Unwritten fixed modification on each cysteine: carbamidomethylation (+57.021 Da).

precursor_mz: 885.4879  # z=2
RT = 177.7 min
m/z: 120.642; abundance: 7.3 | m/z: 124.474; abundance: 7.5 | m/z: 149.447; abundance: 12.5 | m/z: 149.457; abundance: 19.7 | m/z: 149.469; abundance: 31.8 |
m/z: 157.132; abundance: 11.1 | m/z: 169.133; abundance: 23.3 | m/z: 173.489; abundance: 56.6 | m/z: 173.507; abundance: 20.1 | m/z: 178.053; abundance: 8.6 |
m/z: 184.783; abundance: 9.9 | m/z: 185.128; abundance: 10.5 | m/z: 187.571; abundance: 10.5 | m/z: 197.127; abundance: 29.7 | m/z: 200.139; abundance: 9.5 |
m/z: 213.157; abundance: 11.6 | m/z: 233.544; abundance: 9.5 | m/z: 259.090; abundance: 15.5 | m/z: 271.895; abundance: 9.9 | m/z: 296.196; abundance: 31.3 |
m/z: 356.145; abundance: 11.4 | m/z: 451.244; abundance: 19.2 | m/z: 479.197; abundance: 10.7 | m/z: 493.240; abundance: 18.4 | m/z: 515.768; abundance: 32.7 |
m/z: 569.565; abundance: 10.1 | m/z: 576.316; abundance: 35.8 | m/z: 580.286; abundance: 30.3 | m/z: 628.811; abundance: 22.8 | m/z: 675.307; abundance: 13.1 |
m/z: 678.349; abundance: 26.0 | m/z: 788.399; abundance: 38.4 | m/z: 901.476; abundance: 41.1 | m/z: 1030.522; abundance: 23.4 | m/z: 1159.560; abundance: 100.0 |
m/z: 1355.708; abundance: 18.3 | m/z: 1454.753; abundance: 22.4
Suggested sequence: HPDEPVLLEEPVVLAL (prob. 0.99)
Elemental formula: C82H132N18O25
Calculated mass: 1768.9611 Da
Mass error: +0.1 ppm
Cleavages seen: 9 of 15
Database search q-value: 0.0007
From protein: Aldo-keto reductase family 1 member A1 (Akr1a1, Q9JII6)
Location: 222-237
Protein's organism: Mus musculus
Neutral mass: 1768.961 Da
Residues the ladder does not order: H1-E4, P5-V6, L14-L16
Peak identities: 1159.560 is b10; 901.476 is b8; 788.399 is b7; 515.768 is b9^2+; 296.196 is int PVV; 580.286 is b10^2+; 197.127 is int PV; 678.349 is b12^2+; 1030.522 is b9; 169.133 is int PV-28; 628.811 is b11^2+; 1454.753 is b13; 451.244 is b8^2+; 1355.708 is b12; 675.307 is b6; 356.145 is int EEP; 479.197 is b4; 185.128 is y2-18

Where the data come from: The sample was prepared from Mus musculus. The study asks why tumor-associated macrophages cross-present antigens poorly, linking this to hyperactive lysosomal cysteine protease activity, and tests a lysosome-targeted DNA nanodevice (E64-DNA) that inhibits these proteases in mouse tumor models. Proteomics compared whole-cell lysates of M1 and M2 bone marrow-derived macrophages and sorted M1-like and M2-like tumor-associated macrophages. Peptides were produced with trypsin as the protease. The measurements used Orbitrap Fusion Lumos as the mass spectrometer and HCD for fragmentation.